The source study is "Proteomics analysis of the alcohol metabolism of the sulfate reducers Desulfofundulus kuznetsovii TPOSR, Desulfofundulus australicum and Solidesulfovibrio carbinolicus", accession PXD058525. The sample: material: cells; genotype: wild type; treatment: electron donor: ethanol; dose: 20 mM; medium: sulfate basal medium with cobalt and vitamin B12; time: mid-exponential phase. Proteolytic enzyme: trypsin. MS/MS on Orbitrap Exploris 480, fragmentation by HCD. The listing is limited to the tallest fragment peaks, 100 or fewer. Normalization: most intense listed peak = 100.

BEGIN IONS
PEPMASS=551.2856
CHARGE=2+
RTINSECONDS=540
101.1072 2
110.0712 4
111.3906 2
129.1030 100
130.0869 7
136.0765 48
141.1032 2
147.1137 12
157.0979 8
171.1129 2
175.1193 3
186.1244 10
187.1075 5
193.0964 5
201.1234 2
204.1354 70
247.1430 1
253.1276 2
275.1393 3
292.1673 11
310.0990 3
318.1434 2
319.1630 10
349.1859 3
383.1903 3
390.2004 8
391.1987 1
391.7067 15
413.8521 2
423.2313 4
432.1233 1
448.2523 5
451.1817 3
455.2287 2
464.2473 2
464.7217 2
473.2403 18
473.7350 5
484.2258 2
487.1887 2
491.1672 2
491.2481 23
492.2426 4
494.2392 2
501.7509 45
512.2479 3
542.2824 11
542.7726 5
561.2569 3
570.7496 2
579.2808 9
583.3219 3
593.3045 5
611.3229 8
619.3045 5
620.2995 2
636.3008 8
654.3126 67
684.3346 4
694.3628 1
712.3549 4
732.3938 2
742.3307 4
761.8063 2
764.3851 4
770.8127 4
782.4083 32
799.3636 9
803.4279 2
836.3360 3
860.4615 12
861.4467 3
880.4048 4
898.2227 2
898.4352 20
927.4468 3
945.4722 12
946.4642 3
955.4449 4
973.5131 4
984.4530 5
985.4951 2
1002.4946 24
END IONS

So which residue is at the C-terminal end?
Lysine, i.e. K.

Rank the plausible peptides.
VGYKYTADGK (high, 99%)

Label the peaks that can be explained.
imm K at 101.1072; a2 at 129.1030; y1-NH3 at 130.0869; imm Y at 136.0765; y1 at 147.1137; b2 at 157.0979; y2-H2O at 186.1244; y2-NH3 at 187.1075; y2 at 204.1354; a3 at 292.1673; y3 at 319.1630; int(GYK) at 349.1859; y7-NH3^2+ at 383.1903; y4 at 390.2004; y7^2+ at 391.7067; int(YTAD) at 451.1817; int(YKY) at 455.2287; y8-NH3^2+ at 464.7217; y8^2+ at 473.2403; y5 at 491.2481; y9^2+ at 501.7509; precursor-H2O^2+ at 542.2824; precursor-NH3^2+ at 542.7726; b5 at 611.3229; y6-H2O at 636.3008; y6 at 654.3126; b6-H2O at 694.3628; y7 at 782.4083; b8 at 898.4352; y8 at 945.4722; y9 at 1002.4946

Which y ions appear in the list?
y1, y2, y3, y4, y5, y6, y7, y8 and y9.

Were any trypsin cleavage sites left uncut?
Yes: after K4 (1 in all).